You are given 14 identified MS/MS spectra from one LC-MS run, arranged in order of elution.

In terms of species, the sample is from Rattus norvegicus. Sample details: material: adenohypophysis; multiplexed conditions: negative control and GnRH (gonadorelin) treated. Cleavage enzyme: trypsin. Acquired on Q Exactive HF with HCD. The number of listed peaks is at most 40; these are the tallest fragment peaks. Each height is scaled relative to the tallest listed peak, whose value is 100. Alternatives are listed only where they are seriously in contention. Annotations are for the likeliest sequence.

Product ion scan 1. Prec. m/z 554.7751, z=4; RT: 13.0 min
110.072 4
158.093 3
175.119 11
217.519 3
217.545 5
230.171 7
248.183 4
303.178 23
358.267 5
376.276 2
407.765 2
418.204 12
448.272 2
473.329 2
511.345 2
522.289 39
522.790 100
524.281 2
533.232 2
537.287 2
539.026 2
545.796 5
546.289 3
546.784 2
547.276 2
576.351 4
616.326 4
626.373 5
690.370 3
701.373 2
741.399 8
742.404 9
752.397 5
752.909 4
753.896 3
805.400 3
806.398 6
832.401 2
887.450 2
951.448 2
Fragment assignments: 175.119 is y1; 545.796 is y7 2+; 616.326 is b4; 832.401 is b6; 158.093 is y1-NH3; 537.287 is y7-NH3 2+; 230.171 is cleaved tag
Candidates, best first:
  [+229.1629]-NSQGSEM[+15.9949]FGDDDK[+229.1629]RR: 0.90

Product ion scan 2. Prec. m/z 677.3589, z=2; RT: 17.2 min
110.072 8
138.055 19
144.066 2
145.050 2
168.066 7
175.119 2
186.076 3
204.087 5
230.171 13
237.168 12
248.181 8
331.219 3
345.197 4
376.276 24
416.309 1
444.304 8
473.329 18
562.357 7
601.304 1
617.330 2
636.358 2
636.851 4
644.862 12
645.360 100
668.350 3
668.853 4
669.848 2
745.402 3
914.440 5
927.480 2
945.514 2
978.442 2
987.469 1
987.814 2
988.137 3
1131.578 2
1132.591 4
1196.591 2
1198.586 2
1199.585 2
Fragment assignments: 376.276 is y1; 345.197 is b1; 978.442 is b7; 945.514 is y7-CH4SO; 914.440 is b7-CH4SO; 645.360 is prec-CH4SO 2+; 668.350 is prec-H2O 2+; 668.853 is prec-NH3 2+; 230.171 is cleaved tag
Candidates, best first:
  [+229.1629]-DNSGM[+15.9949]IDK[+229.1629]: 0.90

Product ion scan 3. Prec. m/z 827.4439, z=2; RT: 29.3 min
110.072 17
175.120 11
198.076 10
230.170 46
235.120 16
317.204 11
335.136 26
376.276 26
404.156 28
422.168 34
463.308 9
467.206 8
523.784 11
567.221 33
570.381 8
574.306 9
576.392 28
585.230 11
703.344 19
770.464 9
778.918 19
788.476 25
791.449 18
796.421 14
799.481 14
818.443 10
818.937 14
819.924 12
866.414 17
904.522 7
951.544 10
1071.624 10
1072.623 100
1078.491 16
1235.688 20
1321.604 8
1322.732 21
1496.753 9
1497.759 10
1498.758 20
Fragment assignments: 376.276 is y1; 463.308 is y2; 576.392 is y3; 788.476 is y5; 951.544 is y6; 317.204 is b1; 574.306 is b3; 703.344 is b4; 866.414 is b5; 1078.491 is b7; 770.464 is y5-H2O; 818.443 is prec-H2O 2+; 818.937 is prec-NH3 2+; 230.170 is cleaved tag
Candidates, best first:
  [+229.1629]-SQEEYPDLSK[+229.1629]: 0.99

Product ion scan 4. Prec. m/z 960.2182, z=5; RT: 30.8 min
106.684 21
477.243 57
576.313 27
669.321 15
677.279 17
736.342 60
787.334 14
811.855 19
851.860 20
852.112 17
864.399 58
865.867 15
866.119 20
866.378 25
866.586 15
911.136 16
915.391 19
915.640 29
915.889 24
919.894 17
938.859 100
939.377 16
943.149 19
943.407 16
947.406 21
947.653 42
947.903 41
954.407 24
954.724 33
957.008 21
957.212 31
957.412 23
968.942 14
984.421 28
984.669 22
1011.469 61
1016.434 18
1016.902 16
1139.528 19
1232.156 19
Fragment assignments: 477.243 is y4; 576.313 is y5; 736.342 is y6; 864.399 is y7; 1011.469 is y8; 1139.528 is y9; 669.321 is y11 2+; 968.942 is y17 2+; 677.279 is b4; 939.377 is b6; 954.407 is b20 3+
Candidates, best first:
  [+229.1629]-C[+57.0215]DGDFDC[+57.0215]EDHTDEANC[+57.0215]PVK[+229.1629]HPGEVC[+57.0215]GPTQFQC[+57.0215]VSTNR: 0.90

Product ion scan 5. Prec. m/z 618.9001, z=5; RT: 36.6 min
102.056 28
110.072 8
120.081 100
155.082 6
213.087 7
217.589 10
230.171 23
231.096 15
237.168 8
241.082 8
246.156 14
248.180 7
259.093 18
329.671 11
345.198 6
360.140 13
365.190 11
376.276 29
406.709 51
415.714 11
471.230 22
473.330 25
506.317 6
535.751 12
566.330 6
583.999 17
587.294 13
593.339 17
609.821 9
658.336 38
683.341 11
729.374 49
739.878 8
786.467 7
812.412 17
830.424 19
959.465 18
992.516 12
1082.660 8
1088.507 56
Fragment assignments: 376.276 is y1; 473.330 is y2; 237.168 is y2 2+; 345.198 is b1; 609.821 is b7 2+; 683.341 is b8 2+; 739.878 is b9 2+; 102.056 is imm(E); 120.081 is imm(F); 230.171 is cleaved tag
Candidates, best first:
  [+229.1629]-DSAQK[+229.1629]DDM[+15.9949]IFEDC[+57.0215]GSMPSEPK[+229.1629]: 0.85
  other: 0.15

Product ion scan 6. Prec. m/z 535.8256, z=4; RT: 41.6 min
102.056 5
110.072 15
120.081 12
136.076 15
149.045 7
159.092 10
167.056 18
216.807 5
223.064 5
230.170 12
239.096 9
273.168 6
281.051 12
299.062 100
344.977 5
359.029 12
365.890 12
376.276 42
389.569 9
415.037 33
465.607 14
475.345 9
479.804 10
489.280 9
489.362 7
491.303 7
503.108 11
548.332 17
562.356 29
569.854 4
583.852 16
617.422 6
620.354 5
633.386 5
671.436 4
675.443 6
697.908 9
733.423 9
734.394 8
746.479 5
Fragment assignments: 376.276 is y1; 562.356 is y2; 675.443 is y3; 746.479 is y4; 479.804 is b4 2+; 548.332 is b5 2+; 365.890 is b5 3+; 583.852 is b6 2+; 389.569 is b6 3+; 633.386 is b7 2+; 697.908 is b8 2+; 465.607 is b8 3+; 733.423 is b9 2+; 273.168 is y2-NH3 2+; 102.056 is imm(E); 110.072 is imm(H); 159.092 is imm(W); 230.170 is cleaved tag
Candidates, best first:
  [+229.1629]-K[+229.1629]LEEHAVEALWK[+229.1629]: 0.99

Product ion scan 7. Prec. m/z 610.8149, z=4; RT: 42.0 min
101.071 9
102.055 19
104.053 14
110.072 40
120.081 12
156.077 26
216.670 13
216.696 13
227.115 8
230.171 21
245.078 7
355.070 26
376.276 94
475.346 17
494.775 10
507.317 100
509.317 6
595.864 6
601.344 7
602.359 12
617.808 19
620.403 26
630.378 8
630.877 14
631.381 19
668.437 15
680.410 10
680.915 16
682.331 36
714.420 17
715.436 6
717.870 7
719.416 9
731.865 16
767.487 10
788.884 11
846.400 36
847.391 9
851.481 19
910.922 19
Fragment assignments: 376.276 is y1; 507.317 is y2; 620.403 is y3; 601.344 is b3; 714.420 is b4; 851.481 is b5; 494.775 is b6 2+; 617.808 is b8 2+; 682.331 is b9 2+; 731.865 is b10 2+; 788.884 is b11 2+; 846.400 is b12 2+; 910.922 is b13 2+; 245.078 is internal-DE; 102.055 is imm(E); 104.053 is imm(M); 110.072 is imm(H); 230.171 is cleaved tag
Candidates, best first:
  [+229.1629]-EELIHHMDEVNDELMK[+229.1629]: 0.99

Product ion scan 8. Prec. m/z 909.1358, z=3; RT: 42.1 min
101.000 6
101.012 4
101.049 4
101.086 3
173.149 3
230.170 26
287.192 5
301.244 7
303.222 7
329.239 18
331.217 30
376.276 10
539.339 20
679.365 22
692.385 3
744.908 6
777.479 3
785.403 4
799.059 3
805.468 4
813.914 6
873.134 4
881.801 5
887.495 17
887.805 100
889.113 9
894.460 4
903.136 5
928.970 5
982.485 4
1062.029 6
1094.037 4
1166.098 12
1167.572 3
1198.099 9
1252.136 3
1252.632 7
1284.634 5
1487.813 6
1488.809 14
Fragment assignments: 376.276 is y1; 539.339 is y2; 679.365 is y7 2+; 785.403 is y9 2+; 813.914 is y10 2+; 1198.099 is y16 2+; 799.059 is y16 3+; 331.217 is b1; 692.385 is b4; 805.468 is b5; 1094.037 is b15 2+; 1166.098 is y16-CH4SO 2+; 303.222 is a1; 887.805 is prec-CH4SO 3+; 903.136 is prec-H2O 3+; 230.170 is cleaved tag
Candidates, best first:
  [+229.1629]-TPYTIM[+15.9949]FGPDK[+229.1629]C[+57.0215]GEDYK[+229.1629]: 0.99

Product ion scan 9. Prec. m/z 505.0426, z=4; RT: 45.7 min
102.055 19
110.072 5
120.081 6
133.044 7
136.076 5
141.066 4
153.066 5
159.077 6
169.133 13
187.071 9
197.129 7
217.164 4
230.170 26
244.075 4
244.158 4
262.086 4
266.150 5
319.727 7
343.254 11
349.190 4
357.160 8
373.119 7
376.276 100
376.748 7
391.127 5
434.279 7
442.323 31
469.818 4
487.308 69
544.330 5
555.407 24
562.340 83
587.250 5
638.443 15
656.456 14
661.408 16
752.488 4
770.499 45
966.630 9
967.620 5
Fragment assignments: 376.276 is y1; 562.340 is y3; 661.408 is y4; 343.254 is b1; 442.323 is b2; 555.407 is b3; 656.456 is b4; 770.499 is b5; 487.308 is y2-H2O; 244.158 is y2-H2O 2+; 544.330 is y3-H2O; 638.443 is b4-H2O; 752.488 is b5-H2O; 159.077 is internal-GE-CO; 169.133 is internal-PV-CO; 187.071 is internal-GE; 197.129 is internal-PV; 244.075 is internal-C[+57.0215]T-H2O; 262.086 is internal-C[+57.0215]T; 357.160 is internal-PVC[+57.0215]; 373.119 is internal-C[+57.0215]TE-H2O; 391.127 is internal-C[+57.0215]TE; 587.250 is internal-PVC[+57.0215]TE; 102.055 is imm(E); 133.044 is imm(C(cam)); 230.170 is cleaved tag
Candidates, best first:
  [+229.1629]-IVLTNPVC[+57.0215]TEVGEK[+229.1629]: 0.99

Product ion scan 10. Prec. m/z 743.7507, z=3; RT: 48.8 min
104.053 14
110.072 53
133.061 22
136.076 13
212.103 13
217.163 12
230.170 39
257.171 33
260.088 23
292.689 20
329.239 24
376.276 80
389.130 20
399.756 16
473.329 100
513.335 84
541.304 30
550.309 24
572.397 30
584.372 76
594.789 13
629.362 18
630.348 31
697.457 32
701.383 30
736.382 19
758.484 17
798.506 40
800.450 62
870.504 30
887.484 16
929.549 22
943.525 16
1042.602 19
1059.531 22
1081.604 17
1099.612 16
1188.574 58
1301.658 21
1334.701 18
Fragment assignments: 376.276 is y1; 473.329 is y2; 572.397 is y3; 758.484 is y4; 943.525 is b7; 1042.602 is b8; 1334.701 is b10; 736.382 is b11 2+; 110.072 is imm(H); 136.076 is imm(Y); 230.170 is cleaved tag
Candidates, best first:
  [+229.1629]-AVQALC[+57.0215]AVYEHWVPK[+229.1629]: 0.98

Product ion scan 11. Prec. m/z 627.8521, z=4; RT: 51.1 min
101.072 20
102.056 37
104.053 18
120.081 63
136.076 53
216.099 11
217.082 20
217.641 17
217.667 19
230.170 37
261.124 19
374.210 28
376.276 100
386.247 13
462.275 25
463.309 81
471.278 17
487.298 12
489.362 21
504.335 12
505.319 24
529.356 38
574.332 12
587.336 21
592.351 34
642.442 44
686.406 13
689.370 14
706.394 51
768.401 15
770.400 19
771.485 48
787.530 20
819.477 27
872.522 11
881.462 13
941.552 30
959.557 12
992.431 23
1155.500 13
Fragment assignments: 376.276 is y1; 463.309 is y2; 592.351 is y3; 706.394 is y4; 819.477 is y5; 529.356 is b3; 642.442 is b4; 771.485 is b5; 872.522 is b6; 959.557 is b7; 689.370 is y4-NH3; 941.552 is b7-H2O; 216.099 is internal-SQ; 217.082 is internal-SE; 101.072 is imm(Q); 102.056 is imm(E); 230.170 is cleaved tag
Candidates, best first:
  [+229.1629]-VLSLETSVSELSSQLNESK[+229.1629]: 0.99

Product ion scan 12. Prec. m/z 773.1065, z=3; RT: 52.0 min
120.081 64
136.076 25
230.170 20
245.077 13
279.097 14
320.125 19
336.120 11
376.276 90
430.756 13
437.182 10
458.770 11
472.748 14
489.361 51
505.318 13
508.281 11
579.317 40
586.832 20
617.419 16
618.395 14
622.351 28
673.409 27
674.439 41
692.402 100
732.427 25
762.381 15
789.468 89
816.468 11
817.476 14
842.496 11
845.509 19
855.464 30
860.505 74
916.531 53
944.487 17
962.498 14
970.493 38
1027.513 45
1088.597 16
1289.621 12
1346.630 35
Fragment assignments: 376.276 is y1; 505.318 is y2; 916.531 is y6; 458.770 is y6 2+; 842.496 is y14 2+; 762.381 is b5; 962.498 is b7; 944.487 is b7-H2O; 120.081 is imm(F); 230.170 is cleaved tag
Candidates, best first:
  [+229.1629]-C[+57.0215]PFGALSIVNLPSNLEK[+229.1629]: 0.90

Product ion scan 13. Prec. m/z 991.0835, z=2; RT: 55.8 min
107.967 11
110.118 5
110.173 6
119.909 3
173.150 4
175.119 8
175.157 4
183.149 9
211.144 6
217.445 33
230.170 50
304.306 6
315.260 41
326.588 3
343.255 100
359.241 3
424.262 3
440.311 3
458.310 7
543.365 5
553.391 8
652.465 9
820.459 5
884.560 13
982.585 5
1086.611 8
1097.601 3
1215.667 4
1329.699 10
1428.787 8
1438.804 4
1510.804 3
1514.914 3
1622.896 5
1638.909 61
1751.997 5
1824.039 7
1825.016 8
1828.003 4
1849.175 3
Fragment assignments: 175.119 is y1; 359.241 is y3; 543.365 is y5; 884.560 is y8; 1086.611 is y10; 1215.667 is y11; 1329.699 is y12; 1428.787 is y13; 1638.909 is y15; 343.255 is b1; 440.311 is b2; 553.391 is b3; 652.465 is b4; 982.585 is b7; 1097.601 is b8; 1438.804 is b11; 1622.896 is b13; 315.260 is a1; 183.149 is internal-PI-CO; 211.144 is internal-PI; 230.170 is cleaved tag
Candidates, best first:
  [+229.1629]-LPIVNESDELVAIIAR: 0.99

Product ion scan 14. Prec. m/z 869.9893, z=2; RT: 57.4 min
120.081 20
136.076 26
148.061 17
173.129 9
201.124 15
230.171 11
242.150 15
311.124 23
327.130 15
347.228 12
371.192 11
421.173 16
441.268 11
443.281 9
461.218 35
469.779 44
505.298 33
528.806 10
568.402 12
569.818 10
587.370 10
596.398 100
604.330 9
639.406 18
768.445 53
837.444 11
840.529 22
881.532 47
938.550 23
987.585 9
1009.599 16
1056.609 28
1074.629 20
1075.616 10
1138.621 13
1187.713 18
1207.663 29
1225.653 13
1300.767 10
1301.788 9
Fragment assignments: 148.061 is y1; 311.124 is y2; 596.398 is b4; 840.529 is b6; 987.585 is b7; 1074.629 is b8; 1187.713 is b9; 1300.767 is b10; 421.173 is y3-H2O; 1056.609 is b8-H2O; 568.402 is a4; 120.081 is imm(F); 136.076 is imm(Y); 230.171 is cleaved tag
Candidates, best first:
  [+229.1629]-LGPVPFFSLLQYE: 0.99